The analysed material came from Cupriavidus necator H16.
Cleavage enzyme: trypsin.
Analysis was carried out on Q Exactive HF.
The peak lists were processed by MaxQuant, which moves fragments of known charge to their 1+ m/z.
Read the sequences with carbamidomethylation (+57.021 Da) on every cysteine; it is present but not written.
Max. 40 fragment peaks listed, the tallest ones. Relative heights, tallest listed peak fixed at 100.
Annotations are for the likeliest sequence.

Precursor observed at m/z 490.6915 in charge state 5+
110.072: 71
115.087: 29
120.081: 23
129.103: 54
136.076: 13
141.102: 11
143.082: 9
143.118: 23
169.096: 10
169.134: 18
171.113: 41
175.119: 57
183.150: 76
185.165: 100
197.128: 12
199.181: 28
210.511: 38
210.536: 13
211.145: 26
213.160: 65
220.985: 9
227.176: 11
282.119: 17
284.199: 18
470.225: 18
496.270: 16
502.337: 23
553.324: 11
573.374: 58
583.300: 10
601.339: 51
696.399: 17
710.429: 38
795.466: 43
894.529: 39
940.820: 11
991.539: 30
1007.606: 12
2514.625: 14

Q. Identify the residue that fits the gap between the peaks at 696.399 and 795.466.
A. Between the peaks lies a gap of 99.067, matching valine (V), for which the residue mass is 99.068.

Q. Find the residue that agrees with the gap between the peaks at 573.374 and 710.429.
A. Measured gap 137.055 versus residue mass 137.059: a match to histidine (H).

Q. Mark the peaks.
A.
internal VL-CO	185.165
internal PL-CO	183.150
Imm-H	110.072
internal VL	213.160
y5	573.374
y1	175.119
y11^2	601.339
b7	795.466
internal VA	171.113
b8	894.529
y6	710.429
y9	991.539
internal AA-CO	115.087
a2	199.181
internal PL	211.145
internal VA-CO	143.118
y4	502.337
b3-H2O^2	169.134
internal LVA	284.199
internal KDEP	470.225
b6	696.399
internal SGH	282.119
y9^2	496.270
b9	1007.606
internal PV	197.128
internal AP-CO	141.102
b2	227.176
internal AP	169.096
internal AA	143.082

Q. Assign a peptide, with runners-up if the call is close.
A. LLKDEPVVLVAAPLSGHHATLLR
P(correct): 99%